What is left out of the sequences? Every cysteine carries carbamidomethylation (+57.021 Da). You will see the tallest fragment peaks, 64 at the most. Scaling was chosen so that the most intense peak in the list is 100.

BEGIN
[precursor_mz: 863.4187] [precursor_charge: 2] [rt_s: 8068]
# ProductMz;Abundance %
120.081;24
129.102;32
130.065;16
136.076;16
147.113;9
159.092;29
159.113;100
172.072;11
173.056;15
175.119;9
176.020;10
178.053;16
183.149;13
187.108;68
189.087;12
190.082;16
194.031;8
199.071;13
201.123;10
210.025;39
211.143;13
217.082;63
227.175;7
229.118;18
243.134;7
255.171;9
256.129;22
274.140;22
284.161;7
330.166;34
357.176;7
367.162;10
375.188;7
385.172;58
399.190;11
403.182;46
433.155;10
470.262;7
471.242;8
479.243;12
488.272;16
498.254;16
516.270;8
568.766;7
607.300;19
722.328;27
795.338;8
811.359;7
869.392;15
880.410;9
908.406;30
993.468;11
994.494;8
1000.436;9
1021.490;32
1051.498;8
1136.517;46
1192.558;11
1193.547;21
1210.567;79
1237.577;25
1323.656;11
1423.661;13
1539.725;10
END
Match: SVSELPIMHQDWLNG
ID confidence: 0.99
Elemental formula: C76H116N20O24S
Theoretical neutral mass: 1724.8192 Da
Error: +2.1 ppm
Matched intensity: 66%
Cleavages seen: 10 of 14
Observed mass: 1724.823 Da
Specificity: one end was not made by the enzyme
Ions assigned:
- y2, 190.08
- y7, 869.39
- y8, 1000.44
- y10, 1210.57
- y11, 1323.66
- y13, 1539.73
- b2, 187.11
- b3, 274.14
- b4, 403.18
- b5, 516.27
- b9, 994.49
- b11, 1237.58
- b12, 1423.66
- y2-H2O, 172.07
- y2-NH3, 173.06
- y10-H2O, 1192.56
- y10-NH3, 1193.55
- b3-H2O, 256.13
- b4-H2O, 385.17
- b5-H2O, 498.25
- a2, 159.11
- a4, 375.19
- a5, 488.27
- int(LP-CO), 183.15
- int(SE-CO), 189.09
- int(SE-H2O), 199.07
- int(LP), 211.14
- int(SE), 217.08
- int(EL), 243.13
- int(SEL), 330.17
- int(PIMH), 479.24
- int(PIMHQ), 607.30
- int(PIMHQD), 722.33
- immonium W, 159.09

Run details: Organisms in this study: Homo sapiens and Mus musculus. Digestion enzyme: trypsin. Mass spectrometer used: Q Exactive.